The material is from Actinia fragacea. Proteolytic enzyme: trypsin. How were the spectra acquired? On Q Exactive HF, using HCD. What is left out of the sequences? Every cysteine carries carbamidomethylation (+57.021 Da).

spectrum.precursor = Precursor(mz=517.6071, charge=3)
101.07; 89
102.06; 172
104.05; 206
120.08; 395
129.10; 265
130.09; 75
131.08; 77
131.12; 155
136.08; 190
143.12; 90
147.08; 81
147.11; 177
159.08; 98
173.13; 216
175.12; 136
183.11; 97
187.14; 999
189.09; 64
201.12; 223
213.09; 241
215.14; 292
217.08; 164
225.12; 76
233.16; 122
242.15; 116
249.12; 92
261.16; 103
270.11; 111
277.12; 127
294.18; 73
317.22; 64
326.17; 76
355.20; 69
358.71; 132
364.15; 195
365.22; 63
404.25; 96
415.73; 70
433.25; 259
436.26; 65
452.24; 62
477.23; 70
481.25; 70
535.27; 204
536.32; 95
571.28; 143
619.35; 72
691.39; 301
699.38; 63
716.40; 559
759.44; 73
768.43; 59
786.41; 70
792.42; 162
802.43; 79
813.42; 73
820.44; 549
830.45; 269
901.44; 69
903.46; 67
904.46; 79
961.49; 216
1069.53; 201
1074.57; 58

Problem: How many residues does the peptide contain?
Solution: Its length is 13 residues.

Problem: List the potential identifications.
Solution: LSEFLMNPTTNKR 99%

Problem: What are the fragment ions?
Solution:
102.06  imm(E)
104.05  imm(M)
120.08  imm(F)
173.13  a2
175.12  y1
183.11  b2-H2O
201.12  b2
358.71  y6++
364.15  internal SEF
415.73  y7++
477.23  b4
481.25  y8++
619.35  y5
699.38  y6-NH3
716.40  y6
813.42  y7-NH3
830.45  y7
961.49  y8
1074.57  y9

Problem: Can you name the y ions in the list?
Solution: y1, y5, y6, y7, y8 and y9.